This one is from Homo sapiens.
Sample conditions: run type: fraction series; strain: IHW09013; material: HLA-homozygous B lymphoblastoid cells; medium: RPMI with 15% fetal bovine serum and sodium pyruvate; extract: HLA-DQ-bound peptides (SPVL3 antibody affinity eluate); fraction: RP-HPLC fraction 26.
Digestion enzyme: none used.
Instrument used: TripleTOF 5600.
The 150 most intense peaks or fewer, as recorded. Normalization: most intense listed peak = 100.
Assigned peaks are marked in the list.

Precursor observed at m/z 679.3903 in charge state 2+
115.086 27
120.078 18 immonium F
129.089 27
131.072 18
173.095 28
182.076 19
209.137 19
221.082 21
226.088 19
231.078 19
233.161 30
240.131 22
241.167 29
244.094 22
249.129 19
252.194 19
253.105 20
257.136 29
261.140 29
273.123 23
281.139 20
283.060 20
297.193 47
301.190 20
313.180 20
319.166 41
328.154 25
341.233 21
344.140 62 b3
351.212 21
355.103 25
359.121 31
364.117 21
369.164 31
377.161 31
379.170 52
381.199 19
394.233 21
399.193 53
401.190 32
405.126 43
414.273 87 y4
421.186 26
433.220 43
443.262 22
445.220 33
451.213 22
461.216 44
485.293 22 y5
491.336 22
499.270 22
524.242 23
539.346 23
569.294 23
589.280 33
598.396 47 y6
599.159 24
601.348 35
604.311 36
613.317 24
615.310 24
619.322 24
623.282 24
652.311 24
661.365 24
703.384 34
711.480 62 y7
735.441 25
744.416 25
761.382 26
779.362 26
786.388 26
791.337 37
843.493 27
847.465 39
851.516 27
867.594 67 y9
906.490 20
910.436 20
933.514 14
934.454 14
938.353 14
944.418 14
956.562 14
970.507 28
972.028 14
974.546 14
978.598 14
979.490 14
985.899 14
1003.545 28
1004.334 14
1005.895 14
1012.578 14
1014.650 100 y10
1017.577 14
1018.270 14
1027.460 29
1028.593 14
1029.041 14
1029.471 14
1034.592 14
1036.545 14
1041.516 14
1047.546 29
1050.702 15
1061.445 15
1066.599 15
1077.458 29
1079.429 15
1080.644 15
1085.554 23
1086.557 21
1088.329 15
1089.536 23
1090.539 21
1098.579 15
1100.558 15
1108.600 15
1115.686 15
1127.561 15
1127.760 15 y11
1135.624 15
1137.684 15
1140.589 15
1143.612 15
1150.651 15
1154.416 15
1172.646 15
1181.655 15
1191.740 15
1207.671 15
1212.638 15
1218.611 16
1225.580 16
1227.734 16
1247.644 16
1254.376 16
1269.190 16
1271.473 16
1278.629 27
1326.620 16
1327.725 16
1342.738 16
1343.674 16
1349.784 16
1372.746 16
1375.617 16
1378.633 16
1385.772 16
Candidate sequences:
* DDLFGVILAPAKV: very high, 99%
Mods: none | Chemical formula: C64H104N14O18 | Calculated mass: 1356.7653 Da | Precursor mass error: +0.5 ppm | Intensity explained: 13% | Bonds covered: 7 of 12 | From protein: Solute carrier family 12 member 9 (SLC12A9, Q9BXP2) | Residues: 375-387 | Taxon: Homo sapiens | Order not fixed by the main ion series: G5-V6, P10-V13